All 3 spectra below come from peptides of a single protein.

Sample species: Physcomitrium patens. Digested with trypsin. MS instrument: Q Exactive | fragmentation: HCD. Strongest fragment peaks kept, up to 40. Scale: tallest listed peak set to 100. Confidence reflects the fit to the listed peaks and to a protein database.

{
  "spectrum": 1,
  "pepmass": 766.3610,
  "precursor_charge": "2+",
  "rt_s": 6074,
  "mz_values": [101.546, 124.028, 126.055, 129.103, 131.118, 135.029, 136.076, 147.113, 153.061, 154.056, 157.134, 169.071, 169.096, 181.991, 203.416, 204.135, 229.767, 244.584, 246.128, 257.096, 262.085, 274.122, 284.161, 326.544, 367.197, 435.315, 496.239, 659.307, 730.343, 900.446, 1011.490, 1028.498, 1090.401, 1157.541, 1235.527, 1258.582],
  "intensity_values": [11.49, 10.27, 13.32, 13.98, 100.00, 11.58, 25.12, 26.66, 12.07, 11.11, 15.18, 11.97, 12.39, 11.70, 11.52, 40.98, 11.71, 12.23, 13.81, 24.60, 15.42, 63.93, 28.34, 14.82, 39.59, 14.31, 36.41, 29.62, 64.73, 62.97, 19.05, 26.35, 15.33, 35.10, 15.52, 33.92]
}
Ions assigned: 129.103: y1-H2O+; 136.076: immonium Y; 147.113: y1+; 204.135: y2+; 246.128: a2+; 262.085: int(C[Carbamidomethyl]T); 274.122: b2+; 367.197: y3+; 496.239: y4+; 659.307: y5+; 730.343: y6+; 900.446: y8+; 1011.490: y9-NH3+; 1028.498: y9+; 1157.541: y10+; 1258.582: y11+
Top candidate: LC[Carbamidomethyl]TEQGIAYEYGK, secure

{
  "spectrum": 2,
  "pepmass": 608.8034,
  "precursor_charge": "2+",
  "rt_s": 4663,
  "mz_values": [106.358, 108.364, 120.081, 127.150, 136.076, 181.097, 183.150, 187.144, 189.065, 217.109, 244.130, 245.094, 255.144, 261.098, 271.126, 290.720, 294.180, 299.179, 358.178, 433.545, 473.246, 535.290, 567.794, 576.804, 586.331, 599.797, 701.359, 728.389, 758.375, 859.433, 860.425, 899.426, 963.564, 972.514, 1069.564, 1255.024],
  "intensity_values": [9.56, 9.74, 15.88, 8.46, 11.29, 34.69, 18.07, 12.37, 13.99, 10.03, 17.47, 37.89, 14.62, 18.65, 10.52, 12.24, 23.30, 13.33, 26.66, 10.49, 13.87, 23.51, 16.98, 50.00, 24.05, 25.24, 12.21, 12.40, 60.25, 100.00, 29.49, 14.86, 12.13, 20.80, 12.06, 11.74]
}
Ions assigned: 181.097: b2-CH4SO+; 245.094: b2+; 255.144: y2-NH3+; 294.180: b3-CH4SO+; 358.178: b3+; 473.246: y4+; 535.290: y10++; 576.804: precursor-CH4SO++; 586.331: y5+; 599.797: precursor-H2O++; 701.359: y6+; 758.375: y7+; 859.433: y8+; 972.514: y9+; 1069.564: y10+
Top candidate: M[Oxidation]PITGDLSNPR, secure

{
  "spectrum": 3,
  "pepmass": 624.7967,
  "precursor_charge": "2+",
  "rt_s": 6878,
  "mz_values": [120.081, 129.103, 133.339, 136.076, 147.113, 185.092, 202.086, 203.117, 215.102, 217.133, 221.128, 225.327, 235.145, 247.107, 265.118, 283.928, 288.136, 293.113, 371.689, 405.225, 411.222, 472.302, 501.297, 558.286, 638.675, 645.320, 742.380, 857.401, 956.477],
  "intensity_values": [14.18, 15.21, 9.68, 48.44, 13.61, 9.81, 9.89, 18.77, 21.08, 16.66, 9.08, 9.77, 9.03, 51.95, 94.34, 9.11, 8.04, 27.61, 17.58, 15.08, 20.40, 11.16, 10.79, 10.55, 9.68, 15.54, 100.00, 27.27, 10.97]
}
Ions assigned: 120.081: immonium F; 129.103: y1-H2O+; 136.076: immonium Y; 147.113: y1+; 185.092: int(PS); 215.102: int(VD); 265.118: a2+; 293.113: b2+; 371.689: y6++; 411.222: y3+; 558.286: y4+; 645.320: y5+; 742.380: y6+; 857.401: y7+; 956.477: y8+
Top candidate: EYVDPSFTYK, secure

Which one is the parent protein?
RmlD-like substrate binding domain-containing protein (LOC112283743, A9TSL2).

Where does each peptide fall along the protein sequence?
LCTEQGIAYEYGK (31-43), MPITGDLSNPR (168-178), EYVDPSFTYK (238-247).

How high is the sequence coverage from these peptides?
Coverage 11% (34/300 residues).